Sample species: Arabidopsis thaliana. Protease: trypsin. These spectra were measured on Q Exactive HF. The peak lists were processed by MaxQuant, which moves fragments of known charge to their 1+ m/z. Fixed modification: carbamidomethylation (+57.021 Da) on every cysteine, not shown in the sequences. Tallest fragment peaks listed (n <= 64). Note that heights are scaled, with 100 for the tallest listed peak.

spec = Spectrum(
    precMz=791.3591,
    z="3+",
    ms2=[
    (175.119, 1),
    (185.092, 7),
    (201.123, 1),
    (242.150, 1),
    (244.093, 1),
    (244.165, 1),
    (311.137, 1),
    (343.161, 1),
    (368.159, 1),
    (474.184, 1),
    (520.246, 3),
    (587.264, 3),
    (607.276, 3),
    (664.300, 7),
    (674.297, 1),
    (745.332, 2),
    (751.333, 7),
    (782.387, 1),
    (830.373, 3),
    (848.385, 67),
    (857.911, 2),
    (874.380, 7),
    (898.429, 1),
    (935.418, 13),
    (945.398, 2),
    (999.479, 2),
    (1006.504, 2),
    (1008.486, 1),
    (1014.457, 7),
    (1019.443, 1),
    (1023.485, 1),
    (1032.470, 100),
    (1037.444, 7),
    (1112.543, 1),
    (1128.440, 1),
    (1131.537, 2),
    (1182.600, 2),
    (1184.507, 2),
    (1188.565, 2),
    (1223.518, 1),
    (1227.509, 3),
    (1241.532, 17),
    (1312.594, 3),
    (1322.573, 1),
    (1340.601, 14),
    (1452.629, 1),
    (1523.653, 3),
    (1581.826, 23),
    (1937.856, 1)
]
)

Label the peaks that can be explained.
175.119 y1 +R; 520.246 y6; 607.276 y7 +S; 664.300 y8 +G; 751.333 y9 +S; 848.385 y10 +P; 935.418 y11 +S; 1032.470 y12 +P; 1131.537 y13 +V; 1188.565 y14 +G; 474.184 b4; 587.264 b5 +I; 674.297 b6 +S; 745.332 b7 +A; 874.380 b8 +E; 1037.444 b9 +Y; 1184.507 b10 +F; 1241.532 b11 +G; 1340.601 b12 +V; 830.373 y10-H2O; 1014.457 y12-H2O; 1223.518 b11-H2O; 185.092 internal-PS; 201.123 internal-IS; 311.137 internal-YF; 368.159 internal-YFG

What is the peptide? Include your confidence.
DKDDISAEYFGVPSPSGSGSSGGR
Probability correct: 99%
Next best: none found

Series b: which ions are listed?
b4, b5, b6, b7, b8, b9, b10, b11 and b12.

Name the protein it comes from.
At2g20550 (At2g20550, Q9SIL4), residues 66 to 89 (not unique: other genes encoding it, 2).

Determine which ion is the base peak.
At m/z 1032.470 the ion is y12, which denotes the last 12 residues (PSPSGSGSSGGR), charge 1+.